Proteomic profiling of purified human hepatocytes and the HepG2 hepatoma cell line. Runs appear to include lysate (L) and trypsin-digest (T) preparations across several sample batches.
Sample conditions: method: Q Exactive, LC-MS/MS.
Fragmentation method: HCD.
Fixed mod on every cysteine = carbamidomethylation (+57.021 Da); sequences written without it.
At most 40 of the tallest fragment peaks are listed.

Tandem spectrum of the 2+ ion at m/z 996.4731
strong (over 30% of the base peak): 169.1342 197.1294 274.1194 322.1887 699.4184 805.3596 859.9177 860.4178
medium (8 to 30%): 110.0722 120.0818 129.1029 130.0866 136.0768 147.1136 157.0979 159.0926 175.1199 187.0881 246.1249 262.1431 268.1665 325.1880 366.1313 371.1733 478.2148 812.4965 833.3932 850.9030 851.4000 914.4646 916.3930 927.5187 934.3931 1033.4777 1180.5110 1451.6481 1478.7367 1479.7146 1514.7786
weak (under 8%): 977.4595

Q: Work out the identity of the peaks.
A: 129.1029 (y1-H2O+) | 130.0866 (y1-NH3+) | 147.1136 (y1+) | 159.0926 (Imm-W) | 246.1249 (a2+) | 262.1431 (y2+) | 268.1665 (int. PVA) | 274.1194 (b2+) | 325.1880 (int. PVAG) | 371.1733 (b3+) | 478.2148 (y4+) | 805.3596 (y7+) | 850.9030 (y16-H2O++) | 851.4000 (y16-NH3++) | 859.9177 (y16++) | 860.4178 (y16++ iso1) | 916.3930 (y8-H2O+) | 934.3931 (y8+) | 1033.4777 (y9+) | 1180.5110 (y10+) | 1451.6481 (y13+)

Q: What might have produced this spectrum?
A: SWPVAGTLM(ox)VEPTESEDK (0.99)

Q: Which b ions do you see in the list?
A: b2 and b3.